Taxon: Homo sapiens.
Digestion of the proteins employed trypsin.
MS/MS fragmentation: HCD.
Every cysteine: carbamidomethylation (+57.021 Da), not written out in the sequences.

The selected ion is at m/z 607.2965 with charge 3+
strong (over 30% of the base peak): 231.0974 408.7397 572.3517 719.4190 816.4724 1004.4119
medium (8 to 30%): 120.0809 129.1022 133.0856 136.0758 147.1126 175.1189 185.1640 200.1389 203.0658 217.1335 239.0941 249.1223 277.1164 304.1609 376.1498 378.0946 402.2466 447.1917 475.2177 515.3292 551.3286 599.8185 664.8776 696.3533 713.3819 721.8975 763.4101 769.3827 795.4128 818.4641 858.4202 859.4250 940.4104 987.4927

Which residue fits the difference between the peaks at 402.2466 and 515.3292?
Gap: 113.0826 | Match: leucine or isoleucine (L/I) | Residue mass: 113.0841

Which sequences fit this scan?
DDM(+15.99)NIRDQPFGIQVR
Posterior probability: 0.99

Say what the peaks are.
ion	m/z
imm(F)	120.08
y1	175.12
a2	203.07
b3	378.09
y3	402.25
y7^2	408.74
y4	515.33
y5	572.35
y10-17^2	599.82
y11^2	664.88
y12-17^2	713.38
y6	719.42
y12^2	721.90
y13-64^2	763.41
y13^2	795.41
y7	816.47
b8-64	940.41
b8	1004.41

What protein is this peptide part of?
Corepressor interacting with RBPJ 1 (CIR1, Q86X95), residues 110 to 124.

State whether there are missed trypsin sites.
1, after R6.

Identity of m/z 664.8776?
The peak at m/z 664.8776 is the ion y11^2, which here means the last 11 residues (IRDQPFGIQVR), charge 2+.